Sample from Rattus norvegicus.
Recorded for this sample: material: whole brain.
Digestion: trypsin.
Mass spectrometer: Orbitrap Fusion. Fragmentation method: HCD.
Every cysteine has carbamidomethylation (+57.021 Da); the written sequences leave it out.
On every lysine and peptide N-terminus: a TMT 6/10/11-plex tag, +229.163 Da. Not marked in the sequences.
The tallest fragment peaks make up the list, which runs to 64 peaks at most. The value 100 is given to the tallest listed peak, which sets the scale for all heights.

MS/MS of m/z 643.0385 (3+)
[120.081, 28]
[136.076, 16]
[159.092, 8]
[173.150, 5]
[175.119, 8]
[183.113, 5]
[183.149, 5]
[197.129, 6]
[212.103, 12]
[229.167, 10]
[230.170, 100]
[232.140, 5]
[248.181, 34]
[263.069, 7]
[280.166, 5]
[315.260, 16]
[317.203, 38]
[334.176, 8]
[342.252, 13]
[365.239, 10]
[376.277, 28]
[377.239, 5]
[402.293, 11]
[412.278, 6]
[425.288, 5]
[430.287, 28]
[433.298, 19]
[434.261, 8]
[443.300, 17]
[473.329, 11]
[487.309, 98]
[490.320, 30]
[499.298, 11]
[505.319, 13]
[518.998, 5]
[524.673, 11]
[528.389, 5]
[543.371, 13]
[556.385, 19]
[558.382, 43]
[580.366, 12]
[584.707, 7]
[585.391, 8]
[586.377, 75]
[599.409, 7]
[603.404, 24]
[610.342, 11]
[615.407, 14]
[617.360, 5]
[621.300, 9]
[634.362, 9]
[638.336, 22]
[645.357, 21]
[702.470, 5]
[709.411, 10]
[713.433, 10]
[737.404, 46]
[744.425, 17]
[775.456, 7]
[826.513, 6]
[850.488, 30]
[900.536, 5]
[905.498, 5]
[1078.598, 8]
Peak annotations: 376.277 = y1; 490.320 = y2; 603.404 = y3; 702.470 = y4; 317.203 = b1; 638.336 = b4; 737.404 = b5; 850.488 = b6; 1078.598 = b8; 585.391 = y3-H2O; 586.377 = y3-NH3; 900.536 = y6-CH4SO; 610.342 = a4; 709.411 = a5; 136.076 = imm. Y; 230.170 = intact tag
Assignment: SGTYVLIDM(ox)VLNK, probability 99%
Modified residues: oxidation on M9
Elemental formula: C81[13C]8H149N17[15N]2O25S
Monoisotopic mass: 1926.0902 Da
Intensity explained: 41%
Cleavages seen: 9 of 12
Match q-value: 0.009
Organism: Rattus norvegicus
Residues whose order the peaks leave open: G2-Y4, I7-D8